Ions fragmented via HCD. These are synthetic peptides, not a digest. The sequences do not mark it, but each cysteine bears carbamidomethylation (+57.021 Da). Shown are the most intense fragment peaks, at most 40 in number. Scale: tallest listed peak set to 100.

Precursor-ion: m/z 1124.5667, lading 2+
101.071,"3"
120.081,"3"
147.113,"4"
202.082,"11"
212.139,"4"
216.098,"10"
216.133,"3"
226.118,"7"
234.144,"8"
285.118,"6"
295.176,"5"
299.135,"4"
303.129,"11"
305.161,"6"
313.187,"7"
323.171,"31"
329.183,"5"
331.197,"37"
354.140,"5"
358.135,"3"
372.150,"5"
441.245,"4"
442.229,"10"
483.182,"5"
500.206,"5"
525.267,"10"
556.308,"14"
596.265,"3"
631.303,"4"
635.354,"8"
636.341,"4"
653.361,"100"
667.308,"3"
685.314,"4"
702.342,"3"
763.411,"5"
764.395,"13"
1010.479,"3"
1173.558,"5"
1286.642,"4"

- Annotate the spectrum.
  147.113 y(1), 234.144 y(2), 331.197 y(3), 556.308 y(5), 653.361 y(6), 1010.479 y(9), 1173.558 y(10), 1286.642 y(11), 202.082 b(2), 303.129 b(3), 631.303 b(6), 702.342 b(7), 216.133 y(2)-H2O, 313.187 y(3)-H2O, 441.245 y(4)-H2O, 442.229 y(4)-NH3, 635.354 y(6)-H2O, 763.411 y(7)-H2O, 764.395 y(7)-NH3, 285.118 b(3)-H2O, 372.150 b(4)-H2O, 500.206 b(5)-H2O, 685.314 b(7)-NH3, 216.098 int(NT), 226.118 int(QP), 323.171 int(QPP), 329.183 int(SQL), 358.135 int(NDQ), 101.071 immonium Q, 120.081 immonium F

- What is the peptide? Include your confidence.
  SNTSQLAFLLYNDQPPQPSK
Match probability: 0.99
Competing matches: none

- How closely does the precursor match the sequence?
  The calculated m/z is 1124.5659, so the error is +0.7 ppm.